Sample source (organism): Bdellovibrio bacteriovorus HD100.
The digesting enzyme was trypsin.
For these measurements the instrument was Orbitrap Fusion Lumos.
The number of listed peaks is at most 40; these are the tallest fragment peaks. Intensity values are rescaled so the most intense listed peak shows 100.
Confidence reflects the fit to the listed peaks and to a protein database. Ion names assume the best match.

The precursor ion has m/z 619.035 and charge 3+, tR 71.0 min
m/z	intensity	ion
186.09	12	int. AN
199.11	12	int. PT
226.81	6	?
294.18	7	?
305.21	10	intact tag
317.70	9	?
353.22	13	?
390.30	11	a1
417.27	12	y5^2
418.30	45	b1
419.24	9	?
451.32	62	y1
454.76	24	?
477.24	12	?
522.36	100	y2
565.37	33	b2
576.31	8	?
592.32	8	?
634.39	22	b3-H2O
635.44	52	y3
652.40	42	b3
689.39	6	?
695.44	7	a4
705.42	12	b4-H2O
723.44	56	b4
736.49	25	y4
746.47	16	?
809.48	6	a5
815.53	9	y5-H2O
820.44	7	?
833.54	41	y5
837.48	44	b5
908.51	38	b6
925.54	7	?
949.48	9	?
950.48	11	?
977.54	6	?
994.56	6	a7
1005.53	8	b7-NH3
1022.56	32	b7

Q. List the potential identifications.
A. [TMTpro]-IFSANANPTLAK[TMTpro]
P(correct): 99%
Close rivals: none close

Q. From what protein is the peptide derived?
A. Ribose-phosphate pyrophosphokinase (prs, Q6MJR5), residues 7 to 18.

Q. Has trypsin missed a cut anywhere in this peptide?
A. The peptide contains none.